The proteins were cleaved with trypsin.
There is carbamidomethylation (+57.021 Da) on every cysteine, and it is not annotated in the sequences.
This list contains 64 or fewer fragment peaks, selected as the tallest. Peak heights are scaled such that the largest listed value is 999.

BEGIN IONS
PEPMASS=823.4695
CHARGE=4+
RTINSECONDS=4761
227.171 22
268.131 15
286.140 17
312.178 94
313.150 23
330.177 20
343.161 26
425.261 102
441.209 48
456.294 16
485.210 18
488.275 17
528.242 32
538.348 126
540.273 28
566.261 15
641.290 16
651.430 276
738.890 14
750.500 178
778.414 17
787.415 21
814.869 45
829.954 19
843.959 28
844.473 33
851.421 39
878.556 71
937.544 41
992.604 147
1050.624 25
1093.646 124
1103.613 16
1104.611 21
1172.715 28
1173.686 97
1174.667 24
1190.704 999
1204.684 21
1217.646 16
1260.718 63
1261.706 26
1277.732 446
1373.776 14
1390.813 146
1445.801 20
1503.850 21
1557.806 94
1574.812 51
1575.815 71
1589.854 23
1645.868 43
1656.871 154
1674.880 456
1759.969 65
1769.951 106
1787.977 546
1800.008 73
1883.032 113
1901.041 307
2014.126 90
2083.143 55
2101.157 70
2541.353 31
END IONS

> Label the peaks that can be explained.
{"b3-18": 268.131, "b3": 286.140, "y2": 312.178, "int. PTN": 313.150, "b4": 343.161, "y3": 425.261, "int. PTNQ": 441.209, "y4": 538.348, "int. PTNQV": 540.273, "b7-18": 566.261, "b8": 641.290, "y5": 651.430, "y6": 750.500, "b10": 851.421, "y7": 878.556, "y8": 992.604, "y9": 1093.646, "y10-17": 1173.686, "y10": 1190.704, "b13": 1217.646, "y11-17": 1260.718, "y11": 1277.732, "y12-17": 1373.776, "y12": 1390.813, "b17-18": 1557.806, "b17": 1575.815, "b18-18": 1656.871, "b18": 1674.880, "a19": 1759.969, "b19-18": 1769.951, "b19": 1787.977, "b20-18": 1883.032, "b20": 1901.041, "b21": 2014.126, "b22-18": 2083.143, "b22": 2101.157, "b26": 2541.353}

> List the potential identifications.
{"TPSGPGSGPLPIRPSSSVILLSPTNQVLLLHR": 0.99}

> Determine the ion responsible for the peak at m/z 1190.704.
The ion observed at m/z 1190.704 is y10. It represents the last 10 residues (PTNQVLLLHR), charge 1+.

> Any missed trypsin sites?
The peptide contains none.

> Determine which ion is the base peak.
Ion: y10. m/z: 1190.704. Corresponds to the last 10 residues (PTNQVLLLHR), charge 1+.